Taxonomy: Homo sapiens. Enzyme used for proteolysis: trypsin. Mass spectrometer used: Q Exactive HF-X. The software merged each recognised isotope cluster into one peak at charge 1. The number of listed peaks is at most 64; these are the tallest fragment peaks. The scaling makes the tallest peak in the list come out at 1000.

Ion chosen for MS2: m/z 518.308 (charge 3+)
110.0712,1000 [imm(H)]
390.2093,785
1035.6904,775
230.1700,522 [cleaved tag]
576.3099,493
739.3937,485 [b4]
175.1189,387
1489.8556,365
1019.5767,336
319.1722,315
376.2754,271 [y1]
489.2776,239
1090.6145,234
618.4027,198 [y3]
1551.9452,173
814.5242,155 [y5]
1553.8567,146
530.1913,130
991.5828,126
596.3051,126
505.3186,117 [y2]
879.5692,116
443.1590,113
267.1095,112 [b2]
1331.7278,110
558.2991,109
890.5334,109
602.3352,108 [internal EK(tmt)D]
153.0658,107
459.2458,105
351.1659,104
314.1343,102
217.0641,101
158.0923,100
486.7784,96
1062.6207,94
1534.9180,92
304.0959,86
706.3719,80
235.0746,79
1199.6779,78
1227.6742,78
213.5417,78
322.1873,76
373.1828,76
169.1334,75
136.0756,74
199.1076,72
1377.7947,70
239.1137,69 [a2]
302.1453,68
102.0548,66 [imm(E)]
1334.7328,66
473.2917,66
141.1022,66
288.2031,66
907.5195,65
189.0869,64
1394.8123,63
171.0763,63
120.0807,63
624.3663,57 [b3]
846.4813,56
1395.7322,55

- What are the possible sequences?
  1) HEK(tmt)DPVLEK(tmt), probability 0.99

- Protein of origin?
  Envoplakin (EVPL, Q92817), residues 1320 to 1328.

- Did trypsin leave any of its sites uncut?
  1 skipped, after K3.

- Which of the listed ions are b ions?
  b2, b3 and b4.

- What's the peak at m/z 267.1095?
  Ion: b2. m/z: 267.1095. Corresponds to the first 2 residues (HE), charge 1+.